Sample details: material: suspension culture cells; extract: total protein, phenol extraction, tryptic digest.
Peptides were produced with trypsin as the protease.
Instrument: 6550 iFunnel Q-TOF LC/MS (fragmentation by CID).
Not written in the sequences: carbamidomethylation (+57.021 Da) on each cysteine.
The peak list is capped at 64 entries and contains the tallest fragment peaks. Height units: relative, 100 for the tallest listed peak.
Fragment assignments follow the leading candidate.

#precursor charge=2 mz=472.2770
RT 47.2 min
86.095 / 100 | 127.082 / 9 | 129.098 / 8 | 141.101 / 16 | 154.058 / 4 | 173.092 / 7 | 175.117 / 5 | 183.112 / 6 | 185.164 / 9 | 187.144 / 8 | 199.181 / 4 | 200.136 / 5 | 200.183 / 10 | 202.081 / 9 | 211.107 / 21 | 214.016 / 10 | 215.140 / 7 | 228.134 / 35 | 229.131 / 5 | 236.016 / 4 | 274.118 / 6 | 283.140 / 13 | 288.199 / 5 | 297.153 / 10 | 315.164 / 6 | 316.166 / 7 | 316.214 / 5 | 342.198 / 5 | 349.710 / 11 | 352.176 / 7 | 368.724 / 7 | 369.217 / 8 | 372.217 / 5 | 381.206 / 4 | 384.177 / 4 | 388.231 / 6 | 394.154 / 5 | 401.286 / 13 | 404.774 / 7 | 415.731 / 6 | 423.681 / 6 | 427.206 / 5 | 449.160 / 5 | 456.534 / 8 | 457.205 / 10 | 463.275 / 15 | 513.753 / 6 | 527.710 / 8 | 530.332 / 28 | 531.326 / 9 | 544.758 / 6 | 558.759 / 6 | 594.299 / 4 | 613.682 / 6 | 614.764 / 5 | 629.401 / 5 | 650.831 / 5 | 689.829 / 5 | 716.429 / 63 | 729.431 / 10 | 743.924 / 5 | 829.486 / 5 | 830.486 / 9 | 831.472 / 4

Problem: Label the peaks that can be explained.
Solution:
86.095 → Imm-L/I
175.117 → y_1
200.136 → a_2
202.081 → internal NS
211.107 → b_2-17
228.134 → b_2
288.199 → y_2
297.153 → b_3-18
315.164 → b_3
349.710 → y_6-18^2
401.286 → y_3
463.275 → prec-18^2
530.332 → y_4
629.401 → y_5
716.429 → y_6
830.486 → y_7

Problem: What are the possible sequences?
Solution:
1. LNSVELIR 90%

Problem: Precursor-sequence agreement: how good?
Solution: Computed m/z 472.2822, giving -11.0 ppm error.